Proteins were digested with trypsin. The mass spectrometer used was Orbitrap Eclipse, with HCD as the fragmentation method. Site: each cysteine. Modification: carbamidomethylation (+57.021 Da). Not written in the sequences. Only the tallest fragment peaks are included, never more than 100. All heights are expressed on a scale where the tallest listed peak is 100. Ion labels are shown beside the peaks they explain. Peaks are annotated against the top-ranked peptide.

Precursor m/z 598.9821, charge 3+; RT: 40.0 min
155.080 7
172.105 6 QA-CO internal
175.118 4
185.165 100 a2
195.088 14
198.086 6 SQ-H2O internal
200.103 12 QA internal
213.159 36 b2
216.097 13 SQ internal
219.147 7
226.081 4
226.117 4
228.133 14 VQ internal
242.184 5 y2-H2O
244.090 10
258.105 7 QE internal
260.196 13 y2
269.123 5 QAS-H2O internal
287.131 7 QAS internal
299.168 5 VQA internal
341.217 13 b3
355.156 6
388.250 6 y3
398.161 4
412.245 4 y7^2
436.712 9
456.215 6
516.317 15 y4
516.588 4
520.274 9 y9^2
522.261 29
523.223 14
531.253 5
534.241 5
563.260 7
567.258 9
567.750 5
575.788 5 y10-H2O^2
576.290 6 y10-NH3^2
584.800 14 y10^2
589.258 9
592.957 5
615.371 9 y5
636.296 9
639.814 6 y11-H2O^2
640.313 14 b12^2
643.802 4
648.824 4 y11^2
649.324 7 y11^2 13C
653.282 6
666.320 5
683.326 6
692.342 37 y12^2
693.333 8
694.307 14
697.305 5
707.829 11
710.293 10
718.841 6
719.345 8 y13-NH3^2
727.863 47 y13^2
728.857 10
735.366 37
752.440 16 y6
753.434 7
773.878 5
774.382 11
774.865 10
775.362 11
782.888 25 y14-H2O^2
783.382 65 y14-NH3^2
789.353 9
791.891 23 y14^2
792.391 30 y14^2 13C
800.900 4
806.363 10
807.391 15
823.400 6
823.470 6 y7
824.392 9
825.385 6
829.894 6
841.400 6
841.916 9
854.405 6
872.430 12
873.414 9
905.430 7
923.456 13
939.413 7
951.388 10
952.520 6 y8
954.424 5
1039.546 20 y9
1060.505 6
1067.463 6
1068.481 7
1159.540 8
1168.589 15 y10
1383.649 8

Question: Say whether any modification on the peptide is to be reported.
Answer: No, there is none to report.

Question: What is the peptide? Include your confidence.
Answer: IVQASQESEAHVQQLK
Match confidence: 99%
Alternative assignments: none found